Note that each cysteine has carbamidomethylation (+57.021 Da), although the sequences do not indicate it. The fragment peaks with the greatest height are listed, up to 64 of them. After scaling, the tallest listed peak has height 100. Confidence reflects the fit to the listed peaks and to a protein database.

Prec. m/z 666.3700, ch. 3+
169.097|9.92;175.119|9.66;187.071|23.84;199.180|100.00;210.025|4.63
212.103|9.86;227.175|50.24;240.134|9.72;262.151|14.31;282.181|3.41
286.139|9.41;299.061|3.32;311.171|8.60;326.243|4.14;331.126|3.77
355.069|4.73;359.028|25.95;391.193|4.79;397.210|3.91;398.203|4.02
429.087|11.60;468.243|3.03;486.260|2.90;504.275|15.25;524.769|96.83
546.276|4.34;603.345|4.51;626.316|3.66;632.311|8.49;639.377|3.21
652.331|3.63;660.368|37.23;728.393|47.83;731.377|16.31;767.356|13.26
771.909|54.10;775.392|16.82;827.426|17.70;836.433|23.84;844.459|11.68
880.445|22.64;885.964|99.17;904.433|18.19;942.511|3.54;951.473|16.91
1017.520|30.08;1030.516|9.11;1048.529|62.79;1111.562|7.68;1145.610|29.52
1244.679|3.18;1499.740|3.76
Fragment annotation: {"y1": 175.119, "y2": 262.151, "y3": 391.193, "y4": 504.275, "y5": 603.345, "y6": 660.368, "y7": 775.392, "y8": 904.433, "y9": 1017.520, "y10": 1145.610, "y11": 1244.679, "y13++": 728.393, "y14++": 771.909, "y15++": 836.433, "y16++": 885.964, "y17++": 942.511, "b2": 227.175, "b3": 326.243, "b6": 639.377, "y4-H2O": 486.260, "y15-H2O++": 827.426, "a2": 199.180, "internal PN": 212.103, "internal PNV": 311.171, "internal SPNV": 398.203}
Peptide: LIVESPNVKLEDGVLESR (confidence 0.99)
Modified residues: none
Molecular formula: C87H149N23O30
Monoisotopic mass: 1996.0841 Da
Error: +2.1 ppm
Bonds covered: 17 of 17
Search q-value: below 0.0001
Source protein: Inositol-3-phosphate synthase (inos-1, G5ED01)
Residues: 13-30

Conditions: The sample material stems from Caenorhabditis elegans. Sample conditions: material: whole worms; extract: tryptic digest of worm lysate. Enzyme used for proteolysis: trypsin. The peptides were measured on Q Exactive.